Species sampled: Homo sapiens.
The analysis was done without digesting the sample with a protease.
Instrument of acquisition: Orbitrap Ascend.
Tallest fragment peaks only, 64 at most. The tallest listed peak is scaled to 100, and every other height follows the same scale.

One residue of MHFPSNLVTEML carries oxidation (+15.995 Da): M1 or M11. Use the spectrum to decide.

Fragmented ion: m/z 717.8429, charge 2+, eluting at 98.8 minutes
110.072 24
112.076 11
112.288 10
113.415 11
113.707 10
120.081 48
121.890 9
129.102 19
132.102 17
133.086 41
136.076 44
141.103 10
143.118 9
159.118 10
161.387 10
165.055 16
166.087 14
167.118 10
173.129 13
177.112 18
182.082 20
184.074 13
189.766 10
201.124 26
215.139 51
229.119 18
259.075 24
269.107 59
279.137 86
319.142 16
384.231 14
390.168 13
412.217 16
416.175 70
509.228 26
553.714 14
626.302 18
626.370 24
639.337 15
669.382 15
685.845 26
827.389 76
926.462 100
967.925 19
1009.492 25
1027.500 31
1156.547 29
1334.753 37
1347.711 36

Ion(s) y2 at 279.137, b7 at 827.389 and b8 at 926.462: match for M11, no match for M1. MHFPSNLVTEM(ox)L, with M11 as the site.

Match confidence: confident, 99%
Explained peaks:
- 132.102: y1
- 279.137: y2
- 509.228: y4
- 269.107: b2
- 416.175: b3
- 827.389: b7
- 926.462: b8
- 1027.500: b9
- 1156.547: b10
- 215.139: y2-CH4SO
- 390.168: y3-H2O
- 1009.492: b9-H2O
- 685.845: precursor-CH4SO 2+
- 173.129: VT-CO internal
- 201.124: VT internal
- 412.217: PSNL internal
- 110.072: immonium H
- 120.081: immonium F